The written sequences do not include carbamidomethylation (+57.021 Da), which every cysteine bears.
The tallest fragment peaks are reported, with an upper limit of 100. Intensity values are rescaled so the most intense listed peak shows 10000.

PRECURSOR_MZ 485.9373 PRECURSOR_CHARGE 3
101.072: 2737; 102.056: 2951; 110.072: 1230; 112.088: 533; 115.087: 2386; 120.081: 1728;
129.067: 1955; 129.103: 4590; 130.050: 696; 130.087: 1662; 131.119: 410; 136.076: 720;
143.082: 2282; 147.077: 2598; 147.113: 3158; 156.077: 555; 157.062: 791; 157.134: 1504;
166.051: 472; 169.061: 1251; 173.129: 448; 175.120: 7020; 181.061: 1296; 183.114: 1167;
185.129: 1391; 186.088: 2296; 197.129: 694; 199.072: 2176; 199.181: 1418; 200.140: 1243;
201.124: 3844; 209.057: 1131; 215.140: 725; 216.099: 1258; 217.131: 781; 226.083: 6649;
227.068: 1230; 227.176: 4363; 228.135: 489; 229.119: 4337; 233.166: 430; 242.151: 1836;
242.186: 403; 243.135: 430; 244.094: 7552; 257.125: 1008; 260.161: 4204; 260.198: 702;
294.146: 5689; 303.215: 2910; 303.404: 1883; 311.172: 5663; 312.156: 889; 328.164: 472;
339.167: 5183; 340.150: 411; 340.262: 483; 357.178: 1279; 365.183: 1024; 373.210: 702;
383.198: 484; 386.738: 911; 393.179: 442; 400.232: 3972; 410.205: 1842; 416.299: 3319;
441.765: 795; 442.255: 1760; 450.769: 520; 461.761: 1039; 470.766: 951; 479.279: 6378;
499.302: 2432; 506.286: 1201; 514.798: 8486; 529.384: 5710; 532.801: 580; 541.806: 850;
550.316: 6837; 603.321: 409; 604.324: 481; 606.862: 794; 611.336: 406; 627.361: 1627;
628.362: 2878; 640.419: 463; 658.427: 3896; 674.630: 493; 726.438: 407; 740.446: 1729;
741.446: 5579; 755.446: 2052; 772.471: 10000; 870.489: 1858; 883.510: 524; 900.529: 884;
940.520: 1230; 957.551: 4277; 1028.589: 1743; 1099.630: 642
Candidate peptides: {"ENIAAGQNELLKR": "99%"}
Calculated monoisotopic mass: 1454.7841 Da | Precursor mass error: +4.1 ppm | Share of listed intensity explained: 60% | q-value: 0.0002 | Stretches of unproven order: E1-N2
Annotation:
772.471,y6
514.798,y9++
244.094,b2
175.120,y1
550.316,y10++
226.083,b2-H2O
479.279,y8++
529.384,y4
339.167,b3-H2O
227.176,internal LL
957.551,y8
658.427,y5
416.299,y3
102.056,a1
303.215,y2
101.072,imm(Q)
115.087,internal AA-CO
186.088,internal GQ
143.082,internal AA
755.446,y6-NH3
129.067,internal AG
410.205,b4-H2O
442.255,y7-NH3++
1028.589,y9
157.134,internal IA-CO
199.181,internal LL-CO
185.129,internal IA
357.178,b3
216.099,a2
200.140,y3-NH3++
227.068,b2-NH3
940.520,y8-NH3
506.286,y9-NH3++
257.125,internal AGQ
470.766,y8-NH3++
386.738,y6++
900.529,y7
541.806,y10-NH3++
441.765,y7-H2O++
606.862,y11++
215.140,internal EL-CO
1099.630,y10
112.088,imm(R-NH3)
883.510,y7-NH3
450.769,y7++
228.135,internal NI
328.164,internal AAGQ
640.419,y5-H2O
243.135,internal EL
340.150,b3-NH3
242.186,internal LK

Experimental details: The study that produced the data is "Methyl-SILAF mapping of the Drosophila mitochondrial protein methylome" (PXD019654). The sample analysed here came from Drosophila melanogaster. Cleavage enzyme: trypsin. Fragmentation method: HCD.